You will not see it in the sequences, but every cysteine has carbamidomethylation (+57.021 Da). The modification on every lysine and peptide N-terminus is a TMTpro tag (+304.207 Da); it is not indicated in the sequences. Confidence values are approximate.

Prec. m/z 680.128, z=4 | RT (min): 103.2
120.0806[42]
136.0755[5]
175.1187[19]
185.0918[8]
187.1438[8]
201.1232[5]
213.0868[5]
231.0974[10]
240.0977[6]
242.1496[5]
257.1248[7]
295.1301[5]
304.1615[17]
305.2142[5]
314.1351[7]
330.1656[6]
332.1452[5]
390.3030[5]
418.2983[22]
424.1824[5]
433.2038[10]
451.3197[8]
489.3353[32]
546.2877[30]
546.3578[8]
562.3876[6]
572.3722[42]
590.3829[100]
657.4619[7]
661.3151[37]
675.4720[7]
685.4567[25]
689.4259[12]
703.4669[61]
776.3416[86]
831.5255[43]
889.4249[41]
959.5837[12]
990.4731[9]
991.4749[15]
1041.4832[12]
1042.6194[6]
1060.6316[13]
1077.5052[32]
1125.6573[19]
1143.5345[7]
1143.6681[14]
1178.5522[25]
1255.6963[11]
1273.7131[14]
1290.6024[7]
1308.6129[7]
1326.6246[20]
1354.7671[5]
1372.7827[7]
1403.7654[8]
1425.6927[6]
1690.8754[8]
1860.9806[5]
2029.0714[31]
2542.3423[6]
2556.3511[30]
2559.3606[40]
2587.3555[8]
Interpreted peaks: no ion series assigned
Matches: not identified

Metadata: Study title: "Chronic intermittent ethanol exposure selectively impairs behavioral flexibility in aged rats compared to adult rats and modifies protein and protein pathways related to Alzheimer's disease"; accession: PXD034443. Species sampled: Rattus norvegicus. The sample: material: hippocampus; time: aged (70 weeks old at start); tmt mix: ethanol gavage and water gavage rats; fraction: 23. Protein digestion was performed with trypsin. The peptides were measured on Q Exactive HF.